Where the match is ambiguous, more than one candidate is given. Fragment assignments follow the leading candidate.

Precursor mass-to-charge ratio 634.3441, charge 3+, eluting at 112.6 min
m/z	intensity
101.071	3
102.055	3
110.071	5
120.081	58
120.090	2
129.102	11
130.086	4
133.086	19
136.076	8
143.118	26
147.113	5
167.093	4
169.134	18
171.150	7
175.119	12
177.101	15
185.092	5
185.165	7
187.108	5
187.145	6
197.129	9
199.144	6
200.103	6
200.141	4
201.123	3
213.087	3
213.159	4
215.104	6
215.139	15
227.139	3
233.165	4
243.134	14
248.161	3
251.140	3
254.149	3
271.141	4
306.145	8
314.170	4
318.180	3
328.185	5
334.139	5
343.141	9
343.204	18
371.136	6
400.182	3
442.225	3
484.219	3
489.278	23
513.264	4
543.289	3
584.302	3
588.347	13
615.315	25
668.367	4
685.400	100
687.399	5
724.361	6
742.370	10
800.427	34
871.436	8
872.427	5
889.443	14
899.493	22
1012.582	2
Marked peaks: 175.119: y1+ +R; 489.278: y4+ +SNL; 588.347: y5+ +V; 685.400: y6+ +P; 343.204: y6++; 800.427: y7+ +D; 899.493: y8+ +V; 1012.582: y9+ +I; 243.134: b2+ +LE; 314.170: b3+ +A; 442.225: b4+ +Q; 513.264: b5+ +A; 584.302: b6+ +A; 742.370: b8+ +TG; 889.443: b9+ +F; 668.367: y6-NH3+; 724.361: b8-H2O+; 871.436: b9-H2O+; 215.139: a2+; 169.134: int(PV-CO); 185.092: int(DP-CO); 185.165: int(IV-CO); 187.108: int(VS); 197.129: int(PV); 200.103: int(AQ); 213.087: int(DP); 213.159: int(IV); 215.104: int(VD); 271.141: int(AQA); 306.145: int(TGF); 318.180: int(GFI); 328.185: int(IVD); 400.182: int(EAQA); 101.071: immonium Q; 102.055: immonium E; 120.081: immonium F
Proposed peptide: LEAQAATGFIVDPVSNLR (prob. 99%)
Modified residues: none
Molecular formula: C84H137N23O27
Precursor error: +2.7 ppm
Share of listed intensity explained: 69%
Cleavages seen: 13 of 17
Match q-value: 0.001
Source protein: Desmoplakin (DSP, P15924)
Position in protein: 2292-2309
Protein's organism: Homo sapiens
Neutral mass: 1900.010 Da
Specificity: one end was not made by the enzyme

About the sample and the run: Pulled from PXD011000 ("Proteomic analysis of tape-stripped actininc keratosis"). Sampled organism(s): Homo sapiens. Enzymatic digestion was performed using trypsin. How were the spectra acquired? On Q Exactive, using HCD.